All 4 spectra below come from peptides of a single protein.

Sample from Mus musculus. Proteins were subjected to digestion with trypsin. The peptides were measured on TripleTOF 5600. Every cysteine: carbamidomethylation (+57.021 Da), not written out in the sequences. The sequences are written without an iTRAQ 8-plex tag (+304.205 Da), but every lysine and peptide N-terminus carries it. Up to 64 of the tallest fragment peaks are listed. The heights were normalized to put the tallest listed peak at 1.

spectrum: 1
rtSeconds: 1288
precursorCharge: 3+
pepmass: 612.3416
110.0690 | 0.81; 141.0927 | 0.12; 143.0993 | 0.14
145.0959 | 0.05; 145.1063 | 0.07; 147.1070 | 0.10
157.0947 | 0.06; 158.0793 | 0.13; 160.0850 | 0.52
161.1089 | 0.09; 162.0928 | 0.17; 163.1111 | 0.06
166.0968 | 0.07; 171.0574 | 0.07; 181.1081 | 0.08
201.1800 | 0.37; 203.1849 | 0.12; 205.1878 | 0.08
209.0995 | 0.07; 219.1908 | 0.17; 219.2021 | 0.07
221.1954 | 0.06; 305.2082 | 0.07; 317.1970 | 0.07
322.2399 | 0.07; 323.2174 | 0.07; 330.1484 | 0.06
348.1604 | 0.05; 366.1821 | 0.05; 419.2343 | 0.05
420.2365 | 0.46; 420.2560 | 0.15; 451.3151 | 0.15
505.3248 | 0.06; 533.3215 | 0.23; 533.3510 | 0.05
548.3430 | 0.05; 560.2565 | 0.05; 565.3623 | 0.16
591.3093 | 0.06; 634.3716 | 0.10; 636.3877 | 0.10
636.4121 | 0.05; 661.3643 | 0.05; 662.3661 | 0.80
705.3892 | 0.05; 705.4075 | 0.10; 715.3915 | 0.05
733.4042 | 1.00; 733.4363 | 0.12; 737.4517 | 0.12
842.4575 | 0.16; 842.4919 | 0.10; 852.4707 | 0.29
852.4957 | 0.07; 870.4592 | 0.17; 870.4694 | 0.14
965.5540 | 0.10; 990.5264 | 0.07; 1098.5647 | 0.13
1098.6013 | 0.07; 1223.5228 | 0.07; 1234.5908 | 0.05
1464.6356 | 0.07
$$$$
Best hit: DLEAHIDTANK, confident
Annotation:
733.4042 → b4
110.0690 → immonium H
662.3661 → b3
420.2365 → b1
852.4707 → y5
533.3215 → b2
870.4592 → b5
565.3623 → y2
451.3151 → y1
1098.5647 → b7
737.4517 → y4
705.4075 → a4
636.3877 → y3
634.3716 → a3
965.5540 → y6
591.3093 → b8-H2O^2
505.3248 → a2
715.3915 → b4-H2O
548.3430 → y2-NH3

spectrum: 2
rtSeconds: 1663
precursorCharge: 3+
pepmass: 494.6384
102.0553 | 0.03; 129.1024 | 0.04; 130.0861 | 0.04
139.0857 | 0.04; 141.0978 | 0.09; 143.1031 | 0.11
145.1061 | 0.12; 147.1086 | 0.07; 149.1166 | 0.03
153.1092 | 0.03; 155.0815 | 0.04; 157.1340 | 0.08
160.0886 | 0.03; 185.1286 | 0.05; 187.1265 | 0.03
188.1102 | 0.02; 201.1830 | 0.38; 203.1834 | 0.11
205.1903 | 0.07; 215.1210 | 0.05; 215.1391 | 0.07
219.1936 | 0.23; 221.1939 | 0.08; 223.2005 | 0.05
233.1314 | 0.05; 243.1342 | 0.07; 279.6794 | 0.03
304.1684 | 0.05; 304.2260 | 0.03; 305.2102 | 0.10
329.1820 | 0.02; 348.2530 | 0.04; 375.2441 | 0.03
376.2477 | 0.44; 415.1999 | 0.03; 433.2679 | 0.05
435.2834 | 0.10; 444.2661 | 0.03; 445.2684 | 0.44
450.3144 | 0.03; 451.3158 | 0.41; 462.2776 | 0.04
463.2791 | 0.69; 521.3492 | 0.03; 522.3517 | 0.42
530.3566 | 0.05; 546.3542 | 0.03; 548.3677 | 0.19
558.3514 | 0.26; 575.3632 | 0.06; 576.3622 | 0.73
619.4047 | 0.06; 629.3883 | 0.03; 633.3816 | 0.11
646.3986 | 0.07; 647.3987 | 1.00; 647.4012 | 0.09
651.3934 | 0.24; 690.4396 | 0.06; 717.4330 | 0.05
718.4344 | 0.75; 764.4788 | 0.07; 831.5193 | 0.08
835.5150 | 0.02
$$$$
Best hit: ASIAALEAK, confident
Annotation:
718.4344 → b5
576.3622 → b3
463.2791 → b2
445.2684 → b2-H2O
376.2477 → b1
522.3517 → y2
451.3158 → y1
558.3514 → b3-H2O
651.3934 → y3
548.3677 → a3
633.3816 → y3-H2O
305.2102 → tag ion
435.2834 → a2
647.4012 → b4
157.1340 → int. IA-CO
831.5193 → b6
215.1391 → int. LE-CO
243.1342 → int. LE
764.4788 → y4
690.4396 → a5
619.4047 → a4
185.1286 → int. IA
348.2530 → a1
102.0553 → immonium E
629.3883 → b4-H2O
835.5150 → y5

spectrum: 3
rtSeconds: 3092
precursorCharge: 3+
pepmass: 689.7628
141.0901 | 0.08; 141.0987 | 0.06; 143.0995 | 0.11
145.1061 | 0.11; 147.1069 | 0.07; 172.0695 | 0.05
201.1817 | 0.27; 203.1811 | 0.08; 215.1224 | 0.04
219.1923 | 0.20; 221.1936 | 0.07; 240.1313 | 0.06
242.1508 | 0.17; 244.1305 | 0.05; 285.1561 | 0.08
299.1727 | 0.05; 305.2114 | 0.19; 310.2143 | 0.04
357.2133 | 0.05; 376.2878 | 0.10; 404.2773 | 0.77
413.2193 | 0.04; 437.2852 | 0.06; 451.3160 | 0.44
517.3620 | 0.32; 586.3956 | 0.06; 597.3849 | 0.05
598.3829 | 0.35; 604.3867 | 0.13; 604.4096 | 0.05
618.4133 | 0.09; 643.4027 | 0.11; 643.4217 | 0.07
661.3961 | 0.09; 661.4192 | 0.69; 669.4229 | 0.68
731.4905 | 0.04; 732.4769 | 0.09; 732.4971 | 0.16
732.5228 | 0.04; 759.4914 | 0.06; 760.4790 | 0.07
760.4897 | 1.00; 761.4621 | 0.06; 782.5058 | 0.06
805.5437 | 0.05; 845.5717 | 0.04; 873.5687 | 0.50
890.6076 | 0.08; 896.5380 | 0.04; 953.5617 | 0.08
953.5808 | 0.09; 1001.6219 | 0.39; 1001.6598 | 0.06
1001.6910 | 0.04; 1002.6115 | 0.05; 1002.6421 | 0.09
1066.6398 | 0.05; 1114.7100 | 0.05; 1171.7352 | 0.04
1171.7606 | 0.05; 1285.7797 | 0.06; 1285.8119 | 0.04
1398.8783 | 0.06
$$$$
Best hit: VISGVLQLGNIAFK, confident
Annotation:
760.4897 → b5
404.2773 → b1
661.4192 → b4
669.4229 → y3
873.5687 → b6
451.3160 → y1
1001.6219 → b7
598.3829 → y2
517.3620 → b2
305.2114 → tag ion
242.1508 → int. LQ
604.3867 → b3
643.4027 → b4-H2O
376.2878 → a1
953.5808 → y6
285.1561 → int. LGN
782.5058 → y4
586.3956 → b3-H2O
1398.8783 → b11
1285.7797 → b10
1114.7100 → b8
172.0695 → int. GN
299.1727 → int. QLG
1066.6398 → y7
244.1305 → int. SGV
357.2133 → int. ISGV
896.5380 → y5
1171.7352 → b9
845.5717 → a6

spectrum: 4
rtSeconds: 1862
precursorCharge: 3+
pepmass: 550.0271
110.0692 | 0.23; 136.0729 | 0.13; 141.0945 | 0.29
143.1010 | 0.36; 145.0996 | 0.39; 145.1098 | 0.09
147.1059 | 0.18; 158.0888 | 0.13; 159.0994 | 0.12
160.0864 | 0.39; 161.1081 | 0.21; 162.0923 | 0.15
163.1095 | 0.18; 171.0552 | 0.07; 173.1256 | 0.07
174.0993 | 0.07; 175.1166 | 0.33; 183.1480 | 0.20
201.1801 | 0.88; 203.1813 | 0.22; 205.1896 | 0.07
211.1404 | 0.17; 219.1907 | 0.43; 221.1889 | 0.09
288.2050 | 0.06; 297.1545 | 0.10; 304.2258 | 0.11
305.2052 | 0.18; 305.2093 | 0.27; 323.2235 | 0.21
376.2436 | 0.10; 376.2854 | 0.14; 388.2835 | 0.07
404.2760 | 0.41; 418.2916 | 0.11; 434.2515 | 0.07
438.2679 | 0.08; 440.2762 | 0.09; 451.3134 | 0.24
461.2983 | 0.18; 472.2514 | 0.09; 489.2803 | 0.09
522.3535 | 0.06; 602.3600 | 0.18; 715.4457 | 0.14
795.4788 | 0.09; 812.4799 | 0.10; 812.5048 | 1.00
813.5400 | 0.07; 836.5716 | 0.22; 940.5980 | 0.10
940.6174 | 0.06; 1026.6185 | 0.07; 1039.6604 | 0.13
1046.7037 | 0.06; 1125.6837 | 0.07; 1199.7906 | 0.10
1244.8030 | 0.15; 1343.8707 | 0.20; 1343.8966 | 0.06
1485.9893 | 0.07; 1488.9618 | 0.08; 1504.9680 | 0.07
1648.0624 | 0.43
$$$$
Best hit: VKPLLNSIR, confident
Annotation:
812.5048 → y7
1648.0624 → parent
404.2760 → b1
175.1166 → y1
305.2093 → tag ion
836.5716 → b2
1343.8707 → b7-NH3
602.3600 → y5
1244.8030 → y8
715.4457 → y6
376.2854 → a1
472.2514 → y4-NH3
489.2803 → y4
795.4788 → y7-NH3
438.2679 → int. PLLN
1046.7037 → b4
288.2050 → y2

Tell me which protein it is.
Myosin-9 (Myh9, Q8VDD5).